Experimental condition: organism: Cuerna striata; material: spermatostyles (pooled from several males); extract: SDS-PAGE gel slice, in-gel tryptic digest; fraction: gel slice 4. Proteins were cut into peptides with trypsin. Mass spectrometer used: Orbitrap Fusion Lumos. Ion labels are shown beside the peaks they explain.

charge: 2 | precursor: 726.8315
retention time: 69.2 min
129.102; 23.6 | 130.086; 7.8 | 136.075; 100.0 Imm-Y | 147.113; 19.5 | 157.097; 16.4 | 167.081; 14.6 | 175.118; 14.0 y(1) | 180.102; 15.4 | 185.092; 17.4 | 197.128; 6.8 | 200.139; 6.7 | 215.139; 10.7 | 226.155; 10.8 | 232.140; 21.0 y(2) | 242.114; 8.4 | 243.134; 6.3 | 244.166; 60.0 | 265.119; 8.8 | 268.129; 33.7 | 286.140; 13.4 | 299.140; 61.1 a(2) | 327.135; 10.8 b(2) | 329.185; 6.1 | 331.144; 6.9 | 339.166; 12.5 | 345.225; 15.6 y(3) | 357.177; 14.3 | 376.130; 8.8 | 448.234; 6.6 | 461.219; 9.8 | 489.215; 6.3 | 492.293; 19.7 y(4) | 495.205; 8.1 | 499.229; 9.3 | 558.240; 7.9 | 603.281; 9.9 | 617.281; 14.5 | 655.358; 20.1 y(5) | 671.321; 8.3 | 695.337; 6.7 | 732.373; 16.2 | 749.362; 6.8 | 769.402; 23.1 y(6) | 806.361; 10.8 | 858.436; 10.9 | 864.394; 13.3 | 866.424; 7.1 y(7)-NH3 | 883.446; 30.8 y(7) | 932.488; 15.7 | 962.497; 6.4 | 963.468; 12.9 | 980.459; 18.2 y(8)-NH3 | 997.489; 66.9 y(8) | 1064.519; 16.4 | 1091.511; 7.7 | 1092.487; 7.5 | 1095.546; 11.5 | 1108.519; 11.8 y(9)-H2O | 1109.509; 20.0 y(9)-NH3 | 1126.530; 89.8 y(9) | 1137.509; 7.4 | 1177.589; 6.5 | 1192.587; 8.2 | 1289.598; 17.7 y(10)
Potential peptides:
* YYENNNYFLGR, probability 99%
Chemical formula: C67H89N17O20; Matched intensity: 49%; Cleavages seen: 10 of 10; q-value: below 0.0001; Source protein: NADH dehydrogenase [ubiquinone] 1 alpha subcomplex subunit 12 (g.21287, A0A1B6EZ87); Neutral mass: 1451.648 Da; Order not shown by the fragments: none